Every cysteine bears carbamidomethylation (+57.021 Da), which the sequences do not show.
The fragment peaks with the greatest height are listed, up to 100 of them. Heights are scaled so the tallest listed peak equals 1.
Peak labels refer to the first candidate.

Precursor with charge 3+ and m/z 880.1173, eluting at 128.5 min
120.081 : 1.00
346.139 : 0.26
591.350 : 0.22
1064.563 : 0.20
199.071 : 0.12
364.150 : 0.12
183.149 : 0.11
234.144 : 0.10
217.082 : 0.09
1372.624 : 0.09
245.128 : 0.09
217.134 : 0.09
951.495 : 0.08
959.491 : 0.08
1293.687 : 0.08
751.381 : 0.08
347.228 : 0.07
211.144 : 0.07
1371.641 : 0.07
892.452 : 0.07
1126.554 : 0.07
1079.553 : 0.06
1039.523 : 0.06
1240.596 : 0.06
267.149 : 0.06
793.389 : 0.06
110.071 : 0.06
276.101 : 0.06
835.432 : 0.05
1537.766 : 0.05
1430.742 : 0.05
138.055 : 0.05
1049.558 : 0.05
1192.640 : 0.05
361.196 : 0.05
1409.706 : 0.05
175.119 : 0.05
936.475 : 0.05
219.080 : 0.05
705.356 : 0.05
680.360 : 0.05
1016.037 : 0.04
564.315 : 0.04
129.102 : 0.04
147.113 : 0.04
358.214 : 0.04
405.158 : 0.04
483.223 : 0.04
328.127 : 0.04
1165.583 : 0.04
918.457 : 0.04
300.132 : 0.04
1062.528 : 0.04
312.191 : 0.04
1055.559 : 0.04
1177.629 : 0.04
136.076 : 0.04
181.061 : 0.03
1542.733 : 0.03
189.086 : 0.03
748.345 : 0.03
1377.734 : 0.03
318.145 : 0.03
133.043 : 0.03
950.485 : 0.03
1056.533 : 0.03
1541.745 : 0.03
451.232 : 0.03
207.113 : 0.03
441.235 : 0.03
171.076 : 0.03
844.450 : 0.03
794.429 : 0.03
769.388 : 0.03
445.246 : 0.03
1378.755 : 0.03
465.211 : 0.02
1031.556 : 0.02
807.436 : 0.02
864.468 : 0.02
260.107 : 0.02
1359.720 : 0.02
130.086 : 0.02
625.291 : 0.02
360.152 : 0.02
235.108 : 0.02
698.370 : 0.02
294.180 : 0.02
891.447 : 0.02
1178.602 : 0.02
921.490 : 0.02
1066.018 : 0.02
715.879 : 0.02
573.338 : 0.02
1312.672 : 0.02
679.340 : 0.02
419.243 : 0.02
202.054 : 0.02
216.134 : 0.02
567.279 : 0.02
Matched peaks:
- 110.071: imm. H
- 120.081: imm. F
- 129.102: y1-H2O
- 130.086: y1-NH3
- 133.043: imm. C(cam)
- 147.113: y1
- 183.149: int PL-CO
- 189.086: a2
- 199.071: b2-H2O
- 207.113: int SF-CO
- 211.144: int PL
- 216.134: y2-H2O
- 217.082: b2
- 217.134: int FP-CO
- 234.144: y2
- 235.108: int SF
- 245.128: int FP
- 294.180: int PLT-H2O
- 312.191: int PLT
- 346.139: b3-H2O
- 347.228: y3
- 358.214: int FPL
- 364.150: b3
- 405.158: int CPF
- 441.235: int PLTE
- 445.246: int PFLS
- 573.338: y5-H2O
- 591.350: y5
- 715.879: y12++
- 751.381: y6
- 835.432: y15-H2O++
- 844.450: y15++
- 864.468: y7
- 950.485: y17-H2O++
- 951.495: y8
- 959.491: y17++
- 1016.037: y18++
- 1055.559: y19-H2O++
- 1062.528: y9-NH3
- 1064.563: y19++
- 1079.553: y9
- 1192.640: y10
- 1293.687: y11
- 1430.742: y12
What it could be:
1) ESFFPLTEGSLHTIQSLCPFLSK: 90%
Elemental formula: C121H184N28O36S; Monoisotopic mass: 2637.3149 Da; Error: +5.8 ppm; Matched intensity: 64%; Bond coverage: 17 of 22; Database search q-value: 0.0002; Species: Mus musculus; Precursor neutral mass: 2637.330 Da; Order not fixed by the main ion series: E1-S2, T7-E8, G9-L11, P19-F20

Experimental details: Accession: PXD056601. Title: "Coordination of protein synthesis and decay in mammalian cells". Source species: Mus musculus. Proteins were digested with trypsin. Fragment spectra were generated by HCD and measured on Orbitrap Exploris 480.